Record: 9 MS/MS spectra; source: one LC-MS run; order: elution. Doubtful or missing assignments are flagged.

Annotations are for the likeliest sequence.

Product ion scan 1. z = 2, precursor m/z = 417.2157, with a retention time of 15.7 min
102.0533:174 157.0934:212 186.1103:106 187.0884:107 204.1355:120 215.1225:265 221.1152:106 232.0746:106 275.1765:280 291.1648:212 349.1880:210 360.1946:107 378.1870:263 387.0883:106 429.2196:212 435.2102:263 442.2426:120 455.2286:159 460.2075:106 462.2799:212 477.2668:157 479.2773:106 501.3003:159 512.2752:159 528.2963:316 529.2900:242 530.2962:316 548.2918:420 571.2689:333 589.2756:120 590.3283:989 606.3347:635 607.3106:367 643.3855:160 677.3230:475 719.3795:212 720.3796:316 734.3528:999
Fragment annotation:
m/z 734.3528: y7
m/z 677.3230: y6
m/z 548.2918: y5
m/z 275.1765: y3
m/z 435.2102: y4
m/z 204.1355: y2
Proposed peptide: VGELC[Carbamidomethyl]AGK
Assignment confidence: very likely, 90%
Share of listed intensity explained: 26%; Order not fixed by the main ion series: G7-K8

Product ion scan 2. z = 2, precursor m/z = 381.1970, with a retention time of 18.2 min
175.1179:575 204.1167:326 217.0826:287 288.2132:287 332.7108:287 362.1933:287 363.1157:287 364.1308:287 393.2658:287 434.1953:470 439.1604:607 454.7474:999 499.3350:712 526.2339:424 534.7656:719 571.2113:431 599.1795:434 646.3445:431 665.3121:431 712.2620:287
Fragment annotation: none made
Proposed peptide: unidentified

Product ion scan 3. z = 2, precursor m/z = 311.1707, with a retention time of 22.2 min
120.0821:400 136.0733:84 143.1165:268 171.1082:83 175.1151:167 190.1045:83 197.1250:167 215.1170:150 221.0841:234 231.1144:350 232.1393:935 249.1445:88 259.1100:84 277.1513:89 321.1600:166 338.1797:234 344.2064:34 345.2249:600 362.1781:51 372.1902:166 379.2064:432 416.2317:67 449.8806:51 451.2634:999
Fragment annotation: none made
Proposed peptide: not identified

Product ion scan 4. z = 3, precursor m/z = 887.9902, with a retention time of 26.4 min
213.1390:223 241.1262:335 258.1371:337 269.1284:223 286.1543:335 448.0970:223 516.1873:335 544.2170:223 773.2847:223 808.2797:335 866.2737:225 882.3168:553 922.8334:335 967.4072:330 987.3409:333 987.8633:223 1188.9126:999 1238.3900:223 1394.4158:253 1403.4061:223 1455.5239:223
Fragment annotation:
m/z 1188.9126: y19++
m/z 882.3168: p-NH3+++
m/z 286.1543: b2
m/z 808.2797: y13++
m/z 922.8334: y15++
m/z 987.3409: y16++
m/z 967.4072: y7
m/z 1455.5239: y12
Proposed peptide: WVC[Carbamidomethyl]DQENDC[Carbamidomethyl]GDNSDERDC[Carbamidomethyl]EMK
Assignment confidence: very likely, 90%
Share of listed intensity explained: 51%; Order not fixed by the main ion series: W1-V2, C3-Q5, N7-D8, G10-D14, E15-K21

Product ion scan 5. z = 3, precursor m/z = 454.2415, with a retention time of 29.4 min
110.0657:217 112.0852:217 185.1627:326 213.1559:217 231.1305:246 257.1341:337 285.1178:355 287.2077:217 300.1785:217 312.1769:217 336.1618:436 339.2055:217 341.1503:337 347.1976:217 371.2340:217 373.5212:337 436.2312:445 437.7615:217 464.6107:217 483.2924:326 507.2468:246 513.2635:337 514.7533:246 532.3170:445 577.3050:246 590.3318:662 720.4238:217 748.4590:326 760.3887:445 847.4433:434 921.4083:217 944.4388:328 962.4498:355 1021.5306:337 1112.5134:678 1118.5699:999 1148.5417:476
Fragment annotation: none made
Proposed peptide: none found

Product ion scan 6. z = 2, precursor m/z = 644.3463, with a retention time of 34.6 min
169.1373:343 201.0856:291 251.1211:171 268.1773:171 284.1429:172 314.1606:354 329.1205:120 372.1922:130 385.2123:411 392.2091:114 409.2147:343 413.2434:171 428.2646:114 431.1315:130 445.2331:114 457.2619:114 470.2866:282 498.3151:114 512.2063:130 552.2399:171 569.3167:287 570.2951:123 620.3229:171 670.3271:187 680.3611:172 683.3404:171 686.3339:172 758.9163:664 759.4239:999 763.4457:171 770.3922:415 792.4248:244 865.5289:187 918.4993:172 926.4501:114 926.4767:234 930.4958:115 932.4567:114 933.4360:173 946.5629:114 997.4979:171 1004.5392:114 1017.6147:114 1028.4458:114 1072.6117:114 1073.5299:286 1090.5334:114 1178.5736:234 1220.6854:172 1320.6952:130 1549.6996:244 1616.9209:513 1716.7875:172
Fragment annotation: none made
Proposed peptide: unidentified

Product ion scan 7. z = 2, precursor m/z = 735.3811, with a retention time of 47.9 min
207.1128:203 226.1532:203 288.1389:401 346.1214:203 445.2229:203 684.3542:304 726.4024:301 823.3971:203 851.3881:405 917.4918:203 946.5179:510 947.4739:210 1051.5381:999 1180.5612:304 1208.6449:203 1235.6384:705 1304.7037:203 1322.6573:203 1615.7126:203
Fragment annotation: none made
Proposed peptide: unidentified

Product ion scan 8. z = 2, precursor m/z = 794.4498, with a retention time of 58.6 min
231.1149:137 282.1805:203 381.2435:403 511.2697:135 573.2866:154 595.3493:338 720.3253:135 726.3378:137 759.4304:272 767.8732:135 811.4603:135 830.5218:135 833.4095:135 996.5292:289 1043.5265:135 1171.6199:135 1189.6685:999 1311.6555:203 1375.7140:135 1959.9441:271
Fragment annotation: none made
Proposed peptide: no confident match

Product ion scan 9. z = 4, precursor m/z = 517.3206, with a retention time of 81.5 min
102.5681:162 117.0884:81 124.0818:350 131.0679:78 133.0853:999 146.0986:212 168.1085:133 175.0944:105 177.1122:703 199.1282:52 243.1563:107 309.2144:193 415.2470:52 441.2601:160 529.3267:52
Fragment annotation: none made
Proposed peptide: unassigned

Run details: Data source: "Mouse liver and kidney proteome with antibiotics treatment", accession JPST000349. The sample was sourced from Mus musculus. The study asks how dysbiosis (altered gut flora, for example after antibiotic treatment) changes protein levels in mouse liver and kidney, focusing on drug-metabolizing enzymes and transporters relevant to pharmacokinetics. Liver and kidney membrane fractions (crude and plasma membrane), digested and analysed on a TripleTOF 5600 in information-dependent acquisition mode. Sample details: material: kidney. Digestion enzyme: trypsin. The instrument used was TripleTOF 5600.